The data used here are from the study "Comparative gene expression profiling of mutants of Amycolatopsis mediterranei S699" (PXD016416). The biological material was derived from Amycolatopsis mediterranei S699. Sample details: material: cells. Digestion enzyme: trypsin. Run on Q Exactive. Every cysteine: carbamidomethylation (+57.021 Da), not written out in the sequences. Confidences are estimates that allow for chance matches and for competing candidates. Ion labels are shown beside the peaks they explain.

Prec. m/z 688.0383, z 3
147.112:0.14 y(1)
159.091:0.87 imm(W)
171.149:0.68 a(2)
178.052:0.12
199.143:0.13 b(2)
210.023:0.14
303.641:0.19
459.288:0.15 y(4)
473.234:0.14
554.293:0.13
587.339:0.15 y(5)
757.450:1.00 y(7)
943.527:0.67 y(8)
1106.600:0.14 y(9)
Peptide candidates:
* VVSISNAVDAYWGIQQAIK	90%
Chemical formula: C94H148N24O28
Calculated monoisotopic mass: 2061.0895 Da
Precursor error: +1.7 ppm
Intensity explained: 84%
Cleavages seen: 7 of 18
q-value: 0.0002
From protein: Pyruvate dehydrogenase E1 component subunit beta (RAM_47270, A0A9R0UE81)
Position in protein: 148-166